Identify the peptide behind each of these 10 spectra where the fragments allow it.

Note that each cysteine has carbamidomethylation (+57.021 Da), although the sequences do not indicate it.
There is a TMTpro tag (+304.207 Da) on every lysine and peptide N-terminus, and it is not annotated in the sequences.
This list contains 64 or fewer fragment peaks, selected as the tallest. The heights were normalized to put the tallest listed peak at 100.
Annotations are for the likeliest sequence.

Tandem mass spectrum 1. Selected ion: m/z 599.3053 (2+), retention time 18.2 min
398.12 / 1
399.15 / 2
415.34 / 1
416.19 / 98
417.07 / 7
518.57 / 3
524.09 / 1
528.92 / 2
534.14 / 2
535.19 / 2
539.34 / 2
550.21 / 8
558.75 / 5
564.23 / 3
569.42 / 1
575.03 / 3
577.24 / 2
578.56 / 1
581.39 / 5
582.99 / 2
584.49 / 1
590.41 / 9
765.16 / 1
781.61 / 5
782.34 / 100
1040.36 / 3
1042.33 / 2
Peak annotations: -
Ranked matches: no confident match

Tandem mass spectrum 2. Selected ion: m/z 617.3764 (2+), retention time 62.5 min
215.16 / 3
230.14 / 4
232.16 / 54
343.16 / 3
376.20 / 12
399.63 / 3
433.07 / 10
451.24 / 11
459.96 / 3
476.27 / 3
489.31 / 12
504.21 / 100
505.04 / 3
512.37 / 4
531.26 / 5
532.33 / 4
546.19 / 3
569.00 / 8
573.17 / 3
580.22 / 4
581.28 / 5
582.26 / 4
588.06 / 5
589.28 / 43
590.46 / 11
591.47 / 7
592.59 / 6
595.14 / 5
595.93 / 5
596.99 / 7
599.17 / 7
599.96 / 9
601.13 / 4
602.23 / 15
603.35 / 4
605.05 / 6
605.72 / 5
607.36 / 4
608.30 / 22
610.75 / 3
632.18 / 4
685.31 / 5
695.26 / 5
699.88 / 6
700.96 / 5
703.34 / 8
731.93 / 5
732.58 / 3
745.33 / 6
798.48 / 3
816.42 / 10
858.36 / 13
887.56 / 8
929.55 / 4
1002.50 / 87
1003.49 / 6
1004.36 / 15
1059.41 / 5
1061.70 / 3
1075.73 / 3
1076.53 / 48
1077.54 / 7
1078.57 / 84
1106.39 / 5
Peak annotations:
- 1002.50: b7
- 232.16: y2
- 608.30: parent-H2O 2+
- 602.23: b3
- 858.36: y8
- 489.31: b2
- 376.20: b1
- 816.42: b5
- 887.56: b6
- 703.34: b4
- 745.33: y7
- 1003.49: b7 iso1
- 531.26: y5
- 685.31: b4-H2O
- 603.35: b3 iso1
- 632.18: y6
- 798.48: b5-H2O
Ranked matches:
- ALLTLADGR, 95%
Bond coverage: 7 of 8

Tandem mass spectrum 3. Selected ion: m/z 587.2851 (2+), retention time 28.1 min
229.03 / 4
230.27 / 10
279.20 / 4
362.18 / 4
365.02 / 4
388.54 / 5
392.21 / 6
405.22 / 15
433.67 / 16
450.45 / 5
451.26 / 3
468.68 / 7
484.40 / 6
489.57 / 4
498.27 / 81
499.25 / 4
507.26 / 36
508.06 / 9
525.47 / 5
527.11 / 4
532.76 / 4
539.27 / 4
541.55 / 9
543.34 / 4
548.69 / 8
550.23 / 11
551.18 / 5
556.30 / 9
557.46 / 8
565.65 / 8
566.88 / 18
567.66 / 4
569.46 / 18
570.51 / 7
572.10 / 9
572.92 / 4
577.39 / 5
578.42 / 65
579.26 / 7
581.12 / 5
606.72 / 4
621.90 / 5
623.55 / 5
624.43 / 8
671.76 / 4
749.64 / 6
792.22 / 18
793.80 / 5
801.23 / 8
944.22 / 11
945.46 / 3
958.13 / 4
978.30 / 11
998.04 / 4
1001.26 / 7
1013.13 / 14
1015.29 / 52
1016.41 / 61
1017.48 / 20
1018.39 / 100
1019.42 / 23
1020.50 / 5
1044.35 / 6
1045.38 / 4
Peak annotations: -
Ranked matches: not identified

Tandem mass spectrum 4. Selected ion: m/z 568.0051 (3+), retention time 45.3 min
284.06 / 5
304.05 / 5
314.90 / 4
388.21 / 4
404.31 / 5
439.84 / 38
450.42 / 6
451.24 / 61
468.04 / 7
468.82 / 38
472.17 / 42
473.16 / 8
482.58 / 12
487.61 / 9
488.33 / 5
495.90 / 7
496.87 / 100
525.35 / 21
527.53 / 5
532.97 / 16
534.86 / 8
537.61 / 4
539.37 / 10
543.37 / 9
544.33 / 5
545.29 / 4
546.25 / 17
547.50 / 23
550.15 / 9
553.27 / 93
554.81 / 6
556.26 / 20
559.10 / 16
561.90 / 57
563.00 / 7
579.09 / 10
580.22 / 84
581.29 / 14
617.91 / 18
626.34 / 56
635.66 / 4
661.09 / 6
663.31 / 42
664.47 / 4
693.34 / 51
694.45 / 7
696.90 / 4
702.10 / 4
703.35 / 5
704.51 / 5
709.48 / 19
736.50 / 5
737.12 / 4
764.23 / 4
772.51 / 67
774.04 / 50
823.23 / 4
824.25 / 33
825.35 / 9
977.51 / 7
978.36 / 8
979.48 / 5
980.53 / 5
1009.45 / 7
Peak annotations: -
Ranked matches: unidentified

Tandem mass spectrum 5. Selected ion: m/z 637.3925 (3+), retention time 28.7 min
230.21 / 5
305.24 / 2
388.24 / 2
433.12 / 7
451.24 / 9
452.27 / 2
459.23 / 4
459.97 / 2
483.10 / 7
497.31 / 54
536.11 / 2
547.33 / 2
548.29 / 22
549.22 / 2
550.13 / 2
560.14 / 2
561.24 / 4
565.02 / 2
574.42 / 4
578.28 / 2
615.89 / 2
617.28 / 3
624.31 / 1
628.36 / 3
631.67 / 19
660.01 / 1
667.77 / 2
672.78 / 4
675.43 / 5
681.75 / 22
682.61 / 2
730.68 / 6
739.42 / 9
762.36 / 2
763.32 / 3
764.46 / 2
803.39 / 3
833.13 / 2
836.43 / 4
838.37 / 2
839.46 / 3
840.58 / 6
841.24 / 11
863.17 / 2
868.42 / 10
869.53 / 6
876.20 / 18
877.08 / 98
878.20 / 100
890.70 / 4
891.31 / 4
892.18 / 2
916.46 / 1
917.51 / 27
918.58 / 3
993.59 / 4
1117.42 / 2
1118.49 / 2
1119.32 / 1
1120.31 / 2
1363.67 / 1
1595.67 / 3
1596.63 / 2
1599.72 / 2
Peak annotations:
- 497.31: b5 2+
- 917.51: y7
- 548.29: y2
- 681.75: b10 2+
- 631.67: parent-H2O 3+
- 451.24: y1
- 739.42: y10 2+
- 993.59: b5
- 459.23: y7 2+
- 918.58: y7 iso1
- 452.27: y1 iso1
- 549.22: y2 iso1
Ranked matches:
- GAKGATGPGGPK, 25%
- QEKIHTGGK, 5%
- another sequence or form, 70%
More than one peptide fits the precursor and some of the fragments.

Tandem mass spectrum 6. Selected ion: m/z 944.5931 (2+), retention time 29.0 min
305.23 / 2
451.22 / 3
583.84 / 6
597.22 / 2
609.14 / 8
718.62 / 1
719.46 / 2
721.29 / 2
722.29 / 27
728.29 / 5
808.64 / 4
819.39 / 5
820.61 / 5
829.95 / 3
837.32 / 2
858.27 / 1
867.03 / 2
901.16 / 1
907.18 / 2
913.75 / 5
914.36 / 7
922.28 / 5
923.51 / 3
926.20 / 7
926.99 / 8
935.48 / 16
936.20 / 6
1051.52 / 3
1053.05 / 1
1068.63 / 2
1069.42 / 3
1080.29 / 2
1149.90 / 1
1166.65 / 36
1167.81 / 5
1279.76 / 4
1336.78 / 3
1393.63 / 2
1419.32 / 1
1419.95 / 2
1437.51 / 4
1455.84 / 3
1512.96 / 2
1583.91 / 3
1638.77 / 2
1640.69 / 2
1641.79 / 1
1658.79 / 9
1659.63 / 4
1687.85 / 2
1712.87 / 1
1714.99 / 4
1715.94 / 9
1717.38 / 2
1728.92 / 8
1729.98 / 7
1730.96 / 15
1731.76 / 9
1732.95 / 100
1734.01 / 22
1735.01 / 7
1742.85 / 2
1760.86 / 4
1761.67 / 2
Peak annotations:
- 1166.65: b5
- 722.29: y4
- 935.48: parent-H2O 2+
- 609.14: y3
- 583.84: b5 2+
- 819.39: y5-H2O
- 1167.81: b5 iso1
- 1279.76: b6
- 808.64: b2
- 1051.52: b4
- 1336.78: b7
- 451.22: y1
- 1512.96: y8
Ranked matches:
- AKSRDIGTK, 90%
Bond coverage: 7 of 8

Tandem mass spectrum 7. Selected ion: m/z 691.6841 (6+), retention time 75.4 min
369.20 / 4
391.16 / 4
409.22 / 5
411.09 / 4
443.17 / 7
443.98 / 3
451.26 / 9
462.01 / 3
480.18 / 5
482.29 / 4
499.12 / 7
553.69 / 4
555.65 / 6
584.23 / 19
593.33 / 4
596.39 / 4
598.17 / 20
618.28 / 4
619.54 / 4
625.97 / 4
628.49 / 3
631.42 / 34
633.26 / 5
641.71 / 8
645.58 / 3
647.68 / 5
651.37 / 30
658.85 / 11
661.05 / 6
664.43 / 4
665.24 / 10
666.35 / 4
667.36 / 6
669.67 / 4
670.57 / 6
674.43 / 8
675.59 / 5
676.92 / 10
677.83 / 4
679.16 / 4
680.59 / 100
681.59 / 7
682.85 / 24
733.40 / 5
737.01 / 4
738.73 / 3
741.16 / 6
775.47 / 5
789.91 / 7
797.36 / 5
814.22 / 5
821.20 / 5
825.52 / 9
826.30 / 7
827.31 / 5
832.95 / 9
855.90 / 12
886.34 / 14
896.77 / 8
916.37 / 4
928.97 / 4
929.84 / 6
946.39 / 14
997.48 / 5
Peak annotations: -
Ranked matches: unassigned

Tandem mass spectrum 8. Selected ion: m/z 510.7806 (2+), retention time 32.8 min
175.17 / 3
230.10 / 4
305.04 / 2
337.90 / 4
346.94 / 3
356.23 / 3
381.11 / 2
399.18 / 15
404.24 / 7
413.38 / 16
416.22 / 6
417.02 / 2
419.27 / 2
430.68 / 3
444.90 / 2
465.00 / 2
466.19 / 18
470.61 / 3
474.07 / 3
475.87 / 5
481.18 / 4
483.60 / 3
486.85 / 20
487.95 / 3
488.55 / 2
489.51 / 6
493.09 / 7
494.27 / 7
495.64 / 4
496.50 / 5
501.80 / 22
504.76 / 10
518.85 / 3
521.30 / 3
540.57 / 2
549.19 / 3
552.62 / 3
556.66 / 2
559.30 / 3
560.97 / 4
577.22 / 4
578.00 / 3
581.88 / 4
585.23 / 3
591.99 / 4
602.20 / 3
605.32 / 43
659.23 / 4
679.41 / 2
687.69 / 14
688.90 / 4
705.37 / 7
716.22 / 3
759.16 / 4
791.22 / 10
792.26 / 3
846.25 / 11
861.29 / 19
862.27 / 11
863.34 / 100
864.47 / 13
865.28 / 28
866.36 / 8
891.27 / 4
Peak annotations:
- 605.32: b3
- 501.80: parent-H2O 2+
- 399.18: y4-NH3
- 846.25: b6
- 416.22: y4
- 659.23: y6
- 175.17: y1
- 602.20: y5
- 585.23: y5-NH3
- 417.02: y4 iso1
- 419.27: b2
Ranked matches:
- GGWPGSR, 65%
- another sequence or form, 35%

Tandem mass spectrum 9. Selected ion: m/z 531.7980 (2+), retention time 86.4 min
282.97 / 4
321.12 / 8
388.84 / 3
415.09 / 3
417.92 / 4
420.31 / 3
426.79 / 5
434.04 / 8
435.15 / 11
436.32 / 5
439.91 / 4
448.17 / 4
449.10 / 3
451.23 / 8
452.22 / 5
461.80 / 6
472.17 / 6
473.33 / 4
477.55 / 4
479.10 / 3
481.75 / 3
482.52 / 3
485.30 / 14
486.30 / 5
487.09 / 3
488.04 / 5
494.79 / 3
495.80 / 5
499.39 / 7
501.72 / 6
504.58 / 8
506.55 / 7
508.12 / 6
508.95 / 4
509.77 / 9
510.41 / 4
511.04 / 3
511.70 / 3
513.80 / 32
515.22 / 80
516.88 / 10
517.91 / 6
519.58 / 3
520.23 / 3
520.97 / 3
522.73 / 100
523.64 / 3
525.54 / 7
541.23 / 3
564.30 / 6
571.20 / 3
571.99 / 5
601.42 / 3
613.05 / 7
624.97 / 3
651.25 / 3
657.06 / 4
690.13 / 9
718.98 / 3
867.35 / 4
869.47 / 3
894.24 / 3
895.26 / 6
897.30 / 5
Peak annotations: -
Ranked matches: no peptide assigned

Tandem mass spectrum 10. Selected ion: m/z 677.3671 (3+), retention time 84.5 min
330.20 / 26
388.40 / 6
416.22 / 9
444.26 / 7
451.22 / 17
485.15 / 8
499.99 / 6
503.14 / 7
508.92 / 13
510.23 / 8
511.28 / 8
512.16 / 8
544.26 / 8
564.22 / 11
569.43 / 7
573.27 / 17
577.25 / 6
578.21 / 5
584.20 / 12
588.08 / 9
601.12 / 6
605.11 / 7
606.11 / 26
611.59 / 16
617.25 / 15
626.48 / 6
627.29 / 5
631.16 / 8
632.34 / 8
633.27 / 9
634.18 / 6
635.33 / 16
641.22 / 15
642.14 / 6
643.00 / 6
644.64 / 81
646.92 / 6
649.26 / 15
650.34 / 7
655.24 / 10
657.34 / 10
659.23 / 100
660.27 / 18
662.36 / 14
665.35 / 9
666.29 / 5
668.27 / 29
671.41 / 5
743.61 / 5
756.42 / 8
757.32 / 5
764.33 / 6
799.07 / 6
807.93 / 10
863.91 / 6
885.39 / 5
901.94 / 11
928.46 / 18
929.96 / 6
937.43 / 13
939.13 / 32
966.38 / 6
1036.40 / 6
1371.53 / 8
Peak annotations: -
Ranked matches: no peptide assigned

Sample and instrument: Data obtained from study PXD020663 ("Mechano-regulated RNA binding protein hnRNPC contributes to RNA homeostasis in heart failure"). The sample analysed here came from Homo sapiens. Protease used: trypsin. How were the spectra acquired? On Orbitrap Fusion Lumos, using CID. The fragment scans are low resolution (about ±0.5 m/z).